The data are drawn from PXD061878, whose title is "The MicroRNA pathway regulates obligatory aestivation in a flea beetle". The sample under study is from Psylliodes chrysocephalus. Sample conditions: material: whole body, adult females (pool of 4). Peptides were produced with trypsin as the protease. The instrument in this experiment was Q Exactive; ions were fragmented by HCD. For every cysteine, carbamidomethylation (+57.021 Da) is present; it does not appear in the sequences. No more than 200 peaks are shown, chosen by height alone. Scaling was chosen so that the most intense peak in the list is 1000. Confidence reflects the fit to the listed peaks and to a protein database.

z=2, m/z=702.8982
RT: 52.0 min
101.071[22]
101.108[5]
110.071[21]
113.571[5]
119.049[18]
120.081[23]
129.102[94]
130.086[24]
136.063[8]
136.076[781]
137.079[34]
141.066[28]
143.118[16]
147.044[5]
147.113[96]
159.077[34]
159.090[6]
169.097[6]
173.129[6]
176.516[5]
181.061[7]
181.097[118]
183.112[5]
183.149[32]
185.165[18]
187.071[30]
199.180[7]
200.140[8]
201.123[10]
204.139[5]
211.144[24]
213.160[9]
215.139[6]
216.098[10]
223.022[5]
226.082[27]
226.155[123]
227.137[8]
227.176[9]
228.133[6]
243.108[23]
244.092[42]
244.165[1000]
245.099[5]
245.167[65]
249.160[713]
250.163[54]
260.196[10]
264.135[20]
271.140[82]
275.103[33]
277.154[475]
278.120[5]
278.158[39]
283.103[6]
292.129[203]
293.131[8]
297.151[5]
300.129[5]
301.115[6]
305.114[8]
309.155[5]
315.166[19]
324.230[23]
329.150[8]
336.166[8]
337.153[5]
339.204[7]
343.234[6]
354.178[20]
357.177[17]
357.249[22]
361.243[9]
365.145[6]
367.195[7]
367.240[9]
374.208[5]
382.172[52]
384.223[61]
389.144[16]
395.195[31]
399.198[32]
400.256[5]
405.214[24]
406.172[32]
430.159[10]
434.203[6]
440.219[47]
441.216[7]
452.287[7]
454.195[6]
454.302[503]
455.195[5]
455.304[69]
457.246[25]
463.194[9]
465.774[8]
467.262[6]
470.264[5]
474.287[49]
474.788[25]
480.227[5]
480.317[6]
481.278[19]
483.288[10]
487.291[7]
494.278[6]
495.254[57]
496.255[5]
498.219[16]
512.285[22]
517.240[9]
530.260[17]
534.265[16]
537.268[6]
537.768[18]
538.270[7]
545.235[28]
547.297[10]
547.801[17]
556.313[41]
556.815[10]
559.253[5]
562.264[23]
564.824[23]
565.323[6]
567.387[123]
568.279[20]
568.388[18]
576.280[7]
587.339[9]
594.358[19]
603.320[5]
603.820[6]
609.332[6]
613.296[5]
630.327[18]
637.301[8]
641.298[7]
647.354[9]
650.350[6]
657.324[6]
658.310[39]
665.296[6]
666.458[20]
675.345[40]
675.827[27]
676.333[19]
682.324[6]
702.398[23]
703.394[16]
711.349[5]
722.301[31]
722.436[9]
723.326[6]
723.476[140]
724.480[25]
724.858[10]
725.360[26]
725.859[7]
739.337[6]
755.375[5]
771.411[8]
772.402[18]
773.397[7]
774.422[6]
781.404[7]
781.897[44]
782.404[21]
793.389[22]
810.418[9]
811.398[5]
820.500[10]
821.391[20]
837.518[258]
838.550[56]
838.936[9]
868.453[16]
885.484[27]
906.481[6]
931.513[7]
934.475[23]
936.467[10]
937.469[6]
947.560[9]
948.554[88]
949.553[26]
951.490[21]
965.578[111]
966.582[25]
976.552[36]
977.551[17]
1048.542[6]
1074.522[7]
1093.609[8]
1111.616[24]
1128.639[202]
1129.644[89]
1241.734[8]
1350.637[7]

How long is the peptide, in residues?
A total of 12 residues.

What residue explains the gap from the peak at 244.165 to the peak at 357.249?
Spacing 113.084 -> leucine or isoleucine (L/I), residue mass 113.084.

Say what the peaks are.
* 101.071 = Imm-Q
* 101.108 = Imm-K
* 129.102 = y1-H2O
* 130.086 = y1-NH3
* 136.076 = Imm-Y
* 137.079 = Imm-Y 13C
* 147.113 = y1
* 183.149 = int(IP-CO)
* 185.165 = int(VI-CO)
* 211.144 = int(IP)
* 213.160 = int(VI)
* 226.155 = y2-H2O
* 227.137 = y2-NH3
* 243.108 = int(QN)
* 244.165 = y2
* 245.167 = y2 13C
* 249.160 = a2
* 250.163 = a2 13C
* 264.135 = int(YQ-CO)
* 271.140 = int(NGV)
* 277.154 = b2
* 278.158 = b2 13C
* 292.129 = int(YQ)
* 293.131 = int(YQ) 13C
* 300.129 = int(QNG)
* 324.230 = int(IPI)
* 357.249 = y3
* 384.223 = int(NGVI)
* 399.198 = int(QNGV)
* 405.214 = int(LYQ)
* 406.172 = int(YQN)
* 440.219 = b3
* 454.302 = y4
* 455.304 = y4 13C
* 463.194 = int(YQNG)
* 483.288 = y9^2
* 556.313 = y10-NH3^2
* 556.815 = y10-NH3^2 13C
* 564.824 = y10^2
* 565.323 = y10^2 13C
* 567.387 = y5
* 568.279 = b4
* 568.388 = y5 13C
* 665.296 = b5-NH3
* 666.458 = y6
* 682.324 = b5
* 711.349 = a6
* 723.476 = y7
* 724.480 = y7 13C
* 739.337 = b6
* 837.518 = y8
* 934.475 = b8-NH3
* 948.554 = y9-NH3
* 949.553 = y9-NH3 13C
* 951.490 = b8
* 965.578 = y9
* 966.582 = y9 13C
* 1048.542 = b9
* 1111.616 = y10-NH3
* 1128.639 = y10
* 1129.644 = y10 13C
* 1241.734 = y11

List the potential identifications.
- YLYQNGVIPIPK (confidence 99%)